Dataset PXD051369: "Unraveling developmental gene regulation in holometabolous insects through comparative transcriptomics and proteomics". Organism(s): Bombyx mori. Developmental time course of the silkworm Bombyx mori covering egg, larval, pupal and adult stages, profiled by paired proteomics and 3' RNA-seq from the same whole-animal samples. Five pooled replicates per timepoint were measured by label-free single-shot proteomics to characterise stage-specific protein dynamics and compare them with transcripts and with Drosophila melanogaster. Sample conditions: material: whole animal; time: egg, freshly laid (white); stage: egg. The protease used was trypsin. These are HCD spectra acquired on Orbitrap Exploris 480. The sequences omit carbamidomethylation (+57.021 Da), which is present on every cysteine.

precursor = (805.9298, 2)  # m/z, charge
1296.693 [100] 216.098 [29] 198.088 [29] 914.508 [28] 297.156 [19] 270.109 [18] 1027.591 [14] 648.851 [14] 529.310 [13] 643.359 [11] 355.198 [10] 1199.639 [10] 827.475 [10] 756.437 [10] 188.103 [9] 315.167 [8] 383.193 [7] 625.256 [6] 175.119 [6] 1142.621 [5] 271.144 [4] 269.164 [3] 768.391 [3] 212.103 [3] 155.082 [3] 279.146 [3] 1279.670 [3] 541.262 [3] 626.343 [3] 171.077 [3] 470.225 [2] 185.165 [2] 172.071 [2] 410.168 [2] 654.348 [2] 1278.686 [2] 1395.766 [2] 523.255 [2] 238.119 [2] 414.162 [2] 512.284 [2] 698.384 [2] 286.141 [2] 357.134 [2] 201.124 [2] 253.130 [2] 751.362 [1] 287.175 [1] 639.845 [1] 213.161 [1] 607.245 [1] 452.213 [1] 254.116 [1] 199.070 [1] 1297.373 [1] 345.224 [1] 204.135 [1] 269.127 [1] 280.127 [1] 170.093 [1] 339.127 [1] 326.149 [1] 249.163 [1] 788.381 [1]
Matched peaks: y1 +R 175.119, y3 +GI 345.224, y5 +PS 529.310, y6 +N 643.359, y7 +L 756.437, y8 +A 827.475, y9 +S 914.508, y10 +I 1027.591, y11 +D 1142.621, y12 +G 1199.639, y13 +P 1296.693, y13^2 648.851, y14 +V 1395.766, y14^2 698.384, b2 +NT 216.098, b3 +V 315.167, y5-NH3 512.284, y13-H2O 1278.686, y13-NH3 1279.670, y13-H2O^2 639.845, b2-H2O 198.088, b2-NH3 199.070, b3-H2O 297.156, b5-NH3 452.213, a2 188.103, a3 287.175, internal PG 155.082, internal TV 201.124, internal NP 212.103, internal PGD 270.109, internal GDI 286.141, internal TVPG 355.198, internal PGDI 383.193, internal PGDIS 470.225, internal PGDISA 541.262
Call: NTVPGDISALNPSGIR (99%)
Formula: C68H115N21O24 | Precursor error: +1.7 ppm | Share of listed intensity explained: 87% | Bonds covered: 12 of 15 | Protein match: Serine hydroxymethyltransferase (692975, Q2F5L3) | Position in protein: 370-385 | Taxon: Bombyx mori | Residues the ladder does not order: N1-T2, P12-S13, G14-I15